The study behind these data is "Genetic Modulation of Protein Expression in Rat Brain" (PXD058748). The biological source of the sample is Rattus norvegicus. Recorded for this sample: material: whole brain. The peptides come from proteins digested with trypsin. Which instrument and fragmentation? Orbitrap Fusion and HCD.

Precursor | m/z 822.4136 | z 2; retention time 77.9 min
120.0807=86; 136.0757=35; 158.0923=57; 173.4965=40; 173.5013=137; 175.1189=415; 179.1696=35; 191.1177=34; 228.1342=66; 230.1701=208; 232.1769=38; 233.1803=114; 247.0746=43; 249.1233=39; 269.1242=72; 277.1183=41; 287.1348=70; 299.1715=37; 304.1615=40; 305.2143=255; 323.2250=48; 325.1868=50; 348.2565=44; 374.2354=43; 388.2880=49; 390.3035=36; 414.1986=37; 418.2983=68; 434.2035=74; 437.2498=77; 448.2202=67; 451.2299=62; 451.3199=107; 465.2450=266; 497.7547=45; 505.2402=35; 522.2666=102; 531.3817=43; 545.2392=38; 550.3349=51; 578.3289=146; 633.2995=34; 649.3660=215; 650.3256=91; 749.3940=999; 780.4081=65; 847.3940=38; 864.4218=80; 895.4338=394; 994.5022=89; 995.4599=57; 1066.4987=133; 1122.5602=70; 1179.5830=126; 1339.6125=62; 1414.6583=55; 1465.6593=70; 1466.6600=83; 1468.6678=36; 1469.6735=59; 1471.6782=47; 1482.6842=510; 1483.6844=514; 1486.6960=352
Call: [TMTpro]-C[Carbamidomethyl]LAMDVQAFER (firm, 99%)
PTMs: a TMTpro tag on the N-terminus and carbamidomethylation on C1
Elemental formula: C64[13C]7H115N17[15N]2O21S2
Calculated monoisotopic mass: 1642.8132 Da
Mass error: -0.3 ppm
Intensity explained: 58%
Bonds covered: 10 of 10
From protein: cAMP-dependent protein kinase type II-beta regulatory subunit (Prkar2b, P12369)
Species: Rattus norvegicus
Measured neutral mass: 1642.813 Da
Fragment matches:
120.0807=86 (immonium F); 136.0757=35 (unknown); 158.0923=57 (y1-NH3+); 173.4965=40 (unknown); 173.5013=137 (unknown); 175.1189=415 (y1+); 179.1696=35 (unknown); 191.1177=34 (unknown); 228.1342=66 (int. VQ); 230.1701=208 (unknown); 232.1769=38 (unknown); 233.1803=114 (unknown); 247.0746=43 (int. MD); 249.1233=39 (int. FE-CO); 269.1242=72 (unknown); 277.1183=41 (int. FE); 287.1348=70 (y2-NH3+); 299.1715=37 (int. VQA); 304.1615=40 (y2+); 305.2143=255 (whole tag); 323.2250=48 (unknown); 325.1868=50 (unknown); 348.2565=44 (unknown); 374.2354=43 (unknown); 388.2880=49 (unknown); 390.3035=36 (unknown); 414.1986=37 (int. DVQA); 418.2983=68 (unknown); 434.2035=74 (y3-NH3+); 437.2498=77 (a1+); 448.2202=67 (unknown); 451.2299=62 (y3+); 451.3199=107 (unknown); 465.2450=266 (b1+); 497.7547=45 (unknown); 505.2402=35 (y4-NH3+); 522.2666=102 (y4+); 531.3817=43 (unknown); 545.2392=38 (unknown); 550.3349=51 (a2+); 578.3289=146 (b2+); 633.2995=34 (y5-NH3+); 649.3660=215 (b3+); 650.3256=91 (y5+); 749.3940=999 (y6+); 780.4081=65 (b4+); 847.3940=38 (y7-NH3+); 864.4218=80 (y7+); 895.4338=394 (b5+); 994.5022=89 (b6+); 995.4599=57 (y8+); 1066.4987=133 (y9+); 1122.5602=70 (b7+); 1179.5830=126 (y10+); 1339.6125=62 (unknown); 1414.6583=55 (unknown); 1465.6593=70 (unknown); 1466.6600=83 (unknown); 1468.6678=36 (unknown); 1469.6735=59 (unknown); 1471.6782=47 (unknown); 1482.6842=510 (unknown); 1483.6844=514 (unknown); 1486.6960=352 (unknown)